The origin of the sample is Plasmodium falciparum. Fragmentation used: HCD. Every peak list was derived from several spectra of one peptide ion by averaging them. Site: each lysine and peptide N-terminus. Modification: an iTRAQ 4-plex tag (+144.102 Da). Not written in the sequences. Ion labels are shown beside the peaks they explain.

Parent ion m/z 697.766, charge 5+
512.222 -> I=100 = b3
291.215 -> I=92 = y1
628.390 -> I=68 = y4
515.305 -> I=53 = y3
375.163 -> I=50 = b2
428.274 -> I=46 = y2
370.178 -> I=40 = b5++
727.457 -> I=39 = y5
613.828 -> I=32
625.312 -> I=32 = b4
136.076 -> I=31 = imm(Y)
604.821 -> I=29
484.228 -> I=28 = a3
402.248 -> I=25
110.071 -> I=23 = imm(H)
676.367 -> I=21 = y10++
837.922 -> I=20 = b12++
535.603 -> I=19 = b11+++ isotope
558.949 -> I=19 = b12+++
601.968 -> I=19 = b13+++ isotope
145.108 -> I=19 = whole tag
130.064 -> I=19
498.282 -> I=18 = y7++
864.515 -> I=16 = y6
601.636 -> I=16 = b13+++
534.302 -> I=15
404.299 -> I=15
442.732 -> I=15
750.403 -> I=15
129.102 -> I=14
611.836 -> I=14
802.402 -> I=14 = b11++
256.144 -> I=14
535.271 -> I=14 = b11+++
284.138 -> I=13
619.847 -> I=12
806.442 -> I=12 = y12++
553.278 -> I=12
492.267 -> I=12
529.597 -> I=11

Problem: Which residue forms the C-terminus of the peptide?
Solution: Lysine, K.

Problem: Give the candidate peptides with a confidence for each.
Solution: DDHLNVTDKYNAQALFNLEMHVLSHK - 99%

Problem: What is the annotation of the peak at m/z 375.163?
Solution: The signal at m/z 375.163 is annotated b2: the first 2 residues (DD), charge 1+.